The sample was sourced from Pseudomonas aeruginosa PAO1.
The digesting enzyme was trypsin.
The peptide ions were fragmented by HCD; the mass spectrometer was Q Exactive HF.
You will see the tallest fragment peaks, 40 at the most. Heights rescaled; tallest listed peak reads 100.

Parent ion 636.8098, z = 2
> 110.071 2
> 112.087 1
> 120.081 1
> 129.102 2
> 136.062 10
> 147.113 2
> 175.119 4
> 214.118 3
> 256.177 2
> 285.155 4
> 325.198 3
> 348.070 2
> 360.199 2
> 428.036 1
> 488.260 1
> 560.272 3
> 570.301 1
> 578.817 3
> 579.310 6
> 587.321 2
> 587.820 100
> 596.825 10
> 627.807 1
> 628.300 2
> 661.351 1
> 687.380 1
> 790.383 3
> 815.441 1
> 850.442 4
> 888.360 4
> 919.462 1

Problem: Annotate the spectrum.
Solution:
175.12 → y(1)
360.20 → y(3)
687.38 → y(6)
850.44 → y(7)
256.18 → b(2)
570.30 → y(5)-H2O
919.46 → y(8)-H3PO4
325.20 → b(3)-H3PO4
488.26 → b(4)-H3PO4
815.44 → b(7)-H3PO4
587.82 → precursor-H3PO4++
627.81 → precursor-H2O++
628.30 → precursor-NH3++
112.09 → imm R-NH3

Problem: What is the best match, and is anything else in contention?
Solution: RVS(ph)YVVENAR (secure)

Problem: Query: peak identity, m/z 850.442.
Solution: The signal at m/z 850.442 is annotated y(7): the last 7 residues (YVVENAR), charge 1+.